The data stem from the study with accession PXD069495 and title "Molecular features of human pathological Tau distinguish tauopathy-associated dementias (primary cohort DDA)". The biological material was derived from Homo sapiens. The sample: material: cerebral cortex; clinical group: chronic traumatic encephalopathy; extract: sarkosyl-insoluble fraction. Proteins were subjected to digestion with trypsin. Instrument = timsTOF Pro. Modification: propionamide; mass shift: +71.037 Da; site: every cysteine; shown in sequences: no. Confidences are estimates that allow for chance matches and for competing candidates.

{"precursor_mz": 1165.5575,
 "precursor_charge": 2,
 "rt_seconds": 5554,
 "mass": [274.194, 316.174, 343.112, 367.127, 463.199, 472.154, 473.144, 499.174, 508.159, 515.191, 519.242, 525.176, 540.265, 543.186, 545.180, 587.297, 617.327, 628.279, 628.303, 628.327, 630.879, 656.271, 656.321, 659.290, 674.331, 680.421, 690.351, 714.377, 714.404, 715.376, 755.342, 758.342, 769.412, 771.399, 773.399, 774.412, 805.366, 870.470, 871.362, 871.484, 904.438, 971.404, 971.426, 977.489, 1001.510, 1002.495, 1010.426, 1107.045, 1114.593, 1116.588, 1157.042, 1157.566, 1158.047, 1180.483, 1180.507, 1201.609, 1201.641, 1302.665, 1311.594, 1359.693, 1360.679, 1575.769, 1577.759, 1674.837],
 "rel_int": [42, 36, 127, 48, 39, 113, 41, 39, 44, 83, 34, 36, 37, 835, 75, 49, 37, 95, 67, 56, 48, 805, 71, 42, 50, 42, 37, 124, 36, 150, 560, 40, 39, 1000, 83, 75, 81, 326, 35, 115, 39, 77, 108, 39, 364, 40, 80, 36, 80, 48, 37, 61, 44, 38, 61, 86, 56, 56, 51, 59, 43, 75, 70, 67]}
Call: [Glu->pyro-Glu]-EGCEAIVDTGTSLMVGPVDEVR, 0.75
Peaks accounted for:
343.112 → b3
472.154 → b4
515.191 → a5
525.176 → b5-H2O
540.265 → int(PVDEV)
543.186 → b5
617.327 → y5
628.279 → a6
656.271 → b6
714.377 → y6
755.342 → b7
771.399 → y7
870.470 → y8
971.404 → b9
1001.510 → y9
1010.426 → b10-H2O
1114.593 → y10
1157.042 → p-NH3^2
1201.609 → y11
1302.665 → y12
1311.594 → b13-H2O
1359.693 → y13
1575.769 → y15
1674.837 → y16